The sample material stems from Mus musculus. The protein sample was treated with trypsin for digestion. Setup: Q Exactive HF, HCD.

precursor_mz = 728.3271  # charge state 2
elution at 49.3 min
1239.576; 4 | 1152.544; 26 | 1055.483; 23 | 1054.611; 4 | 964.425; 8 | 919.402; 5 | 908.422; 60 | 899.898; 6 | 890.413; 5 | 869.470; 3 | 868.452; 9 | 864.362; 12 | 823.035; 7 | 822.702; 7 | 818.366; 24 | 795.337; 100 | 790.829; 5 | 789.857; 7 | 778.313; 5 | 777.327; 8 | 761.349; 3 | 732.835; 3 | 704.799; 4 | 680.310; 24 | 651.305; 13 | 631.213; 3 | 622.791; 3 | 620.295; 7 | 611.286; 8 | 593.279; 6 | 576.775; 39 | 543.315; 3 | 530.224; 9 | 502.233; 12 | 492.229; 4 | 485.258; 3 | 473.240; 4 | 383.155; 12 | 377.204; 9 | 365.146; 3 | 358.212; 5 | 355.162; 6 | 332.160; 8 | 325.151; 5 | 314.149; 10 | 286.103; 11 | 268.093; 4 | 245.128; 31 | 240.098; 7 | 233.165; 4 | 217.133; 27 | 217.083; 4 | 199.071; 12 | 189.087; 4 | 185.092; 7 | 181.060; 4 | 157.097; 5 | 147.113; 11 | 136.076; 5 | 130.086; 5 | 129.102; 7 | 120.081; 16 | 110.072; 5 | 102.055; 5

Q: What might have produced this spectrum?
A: ESSPFIN(deam)STDTEK
Chance of being right: 0.99

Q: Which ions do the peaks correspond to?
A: y7+ 795.337, y8+ 908.422, y10++ 576.775, PF internal 245.128, PF-CO internal 217.133, y10+ 1152.544, y6+ 680.310, y9+ 1055.483, immonium F 120.081, b4-H2O+ 383.155, b2-H2O+ 199.071, b3-H2O+ 286.103, y1+ 147.113, SPF-H2O internal 314.149, b5-H2O+ 530.224, y3+ 377.204, y11-H2O++ 611.286, SPF internal 332.160, b9+ 964.425, y7-H2O+ 777.327, y1-H2O+ 129.102, y11++ 620.295, SP internal 185.092, y5+ 593.279, PFI internal 358.212, a1+ 102.055, y8-H2O+ 890.413, y1-NH3+ 130.086, y7-NH3+ 778.313, SP-CO internal 157.097, b2+ 217.083, y11+ 1239.576, a2+ 189.087, PFIN(deam) internal 473.240, y4+ 492.229

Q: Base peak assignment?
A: The ion observed at m/z 795.337 is y7+. It represents the last 7 residues (NSTDTEK), charge 1+.

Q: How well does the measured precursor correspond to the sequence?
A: The error is -1.1 ppm relative to the theoretical m/z of 728.3279.

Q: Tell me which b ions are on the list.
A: b2 and b9.

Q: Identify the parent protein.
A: Solute carrier family 12 member 5 (Slc12a5, Q91V14), residues 47 to 59.